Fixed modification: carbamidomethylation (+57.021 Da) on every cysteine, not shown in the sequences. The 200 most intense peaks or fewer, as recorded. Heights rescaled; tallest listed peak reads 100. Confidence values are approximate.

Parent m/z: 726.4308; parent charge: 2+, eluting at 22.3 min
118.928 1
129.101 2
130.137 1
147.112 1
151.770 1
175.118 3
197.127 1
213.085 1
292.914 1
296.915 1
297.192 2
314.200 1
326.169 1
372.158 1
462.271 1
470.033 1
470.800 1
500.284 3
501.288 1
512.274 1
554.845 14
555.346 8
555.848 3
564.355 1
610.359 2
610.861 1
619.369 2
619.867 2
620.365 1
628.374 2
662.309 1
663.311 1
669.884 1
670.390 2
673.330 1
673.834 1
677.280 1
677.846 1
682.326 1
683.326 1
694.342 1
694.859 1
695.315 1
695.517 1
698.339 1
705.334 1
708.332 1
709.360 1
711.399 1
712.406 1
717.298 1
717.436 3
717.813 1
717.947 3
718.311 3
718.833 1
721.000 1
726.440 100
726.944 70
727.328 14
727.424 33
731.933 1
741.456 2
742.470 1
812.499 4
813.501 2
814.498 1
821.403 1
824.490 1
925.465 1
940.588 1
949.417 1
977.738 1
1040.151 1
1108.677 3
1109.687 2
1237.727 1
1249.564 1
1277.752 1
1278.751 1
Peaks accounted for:
| m/z | ion |
|---|---|
| 175.118 | y1 +R |
| 500.284 | y4 +PID |
| 628.374 | y5 +K |
| 741.456 | y6 +I |
| 812.499 | y7 +A |
| 940.588 | y8 +K |
| 470.800 | y8 2+ |
| 1108.677 | y10 +PA |
| 554.845 | y10 2+ |
| 1237.727 | y11 +E |
| 619.369 | y11 2+ |
| 669.884 | y12 2+ +T |
| 512.274 | b5 |
| 711.399 | b7 +KA |
| 824.490 | b8 +I |
| 1277.752 | b12 |
| 610.359 | y5-H2O |
| 197.127 | b2-H2O |
| 326.169 | b3-H2O |
| 717.436 | p-H2O 2+ |
| 297.192 | PAK internal |
| 501.288 | y4 isotope |
| 555.346 | y10 2+ isotope |
| 555.848 | y10 2+ 2nd isotope |
| 619.867 | y11 2+ isotope |
| 620.365 | y11 2+ 2nd isotope |
| 712.406 | b7 isotope |
| 813.501 | y7 isotope |
| 814.498 | y7 2nd isotope |
| 1109.687 | y10 isotope |
| 1278.751 | b12 isotope |
Matches: {"LTEPAKAIKPIDR": "almost certain"}
Elemental formula: C65H114N18O19 | Observed mass: 1450.847 Da | Order not fixed by the main ion series: P4-A5, P10-D12

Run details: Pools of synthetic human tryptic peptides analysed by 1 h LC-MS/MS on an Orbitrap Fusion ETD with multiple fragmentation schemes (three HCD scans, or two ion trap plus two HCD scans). The peptide ions were fragmented by HCD. Origin: chemical peptide synthesis.